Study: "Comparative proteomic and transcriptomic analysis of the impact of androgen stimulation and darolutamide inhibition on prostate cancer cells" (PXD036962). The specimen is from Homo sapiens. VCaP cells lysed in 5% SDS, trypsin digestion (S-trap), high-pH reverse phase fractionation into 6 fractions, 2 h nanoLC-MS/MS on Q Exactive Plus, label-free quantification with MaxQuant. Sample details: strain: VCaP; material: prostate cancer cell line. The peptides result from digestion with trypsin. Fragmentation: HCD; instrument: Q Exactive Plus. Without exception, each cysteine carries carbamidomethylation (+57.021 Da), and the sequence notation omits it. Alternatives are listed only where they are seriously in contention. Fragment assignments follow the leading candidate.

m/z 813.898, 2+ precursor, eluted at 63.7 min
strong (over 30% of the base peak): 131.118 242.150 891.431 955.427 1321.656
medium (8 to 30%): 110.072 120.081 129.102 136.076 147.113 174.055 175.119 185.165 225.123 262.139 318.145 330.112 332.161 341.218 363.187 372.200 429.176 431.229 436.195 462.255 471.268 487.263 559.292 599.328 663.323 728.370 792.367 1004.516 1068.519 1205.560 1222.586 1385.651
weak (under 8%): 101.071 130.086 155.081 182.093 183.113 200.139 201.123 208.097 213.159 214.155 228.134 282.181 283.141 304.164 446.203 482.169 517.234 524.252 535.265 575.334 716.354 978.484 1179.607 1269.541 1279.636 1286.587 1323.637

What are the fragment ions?
ion	m/z
y1	175.119
y3	436.195
y4	535.265
y5	663.323
y6	792.367
y7	955.427
y8	1068.519
y9	1286.587
y10	1385.651
b2	242.150
b3	341.218
b4	559.292
y3-CH4SO	372.200
y4-CH4SO	471.268
y5-CH4SO	599.328
y6-CH4SO	728.370
y7-CH4SO	891.431
y8-CH4SO	1004.516
y9-CH4SO	1222.586
y10-CH4SO	1321.656
b2-NH3	225.123
a2	214.155
internal VW(diox)L	431.229
internal QVW(diox)	446.203
imm Q	101.071
imm Y	136.076

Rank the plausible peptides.
IQVW(diox)LYEQVNM(ox)R
Confidence: 0.90

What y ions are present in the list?
y1, y3, y4, y5, y6, y7, y8, y9 and y10.

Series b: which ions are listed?
b2, b3 and b4.

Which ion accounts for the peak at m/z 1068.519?
Ion: y8. m/z: 1068.519. Corresponds to the last 8 residues (LYEQVNMR), charge 1+.

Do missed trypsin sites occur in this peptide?
Missed sites: 0.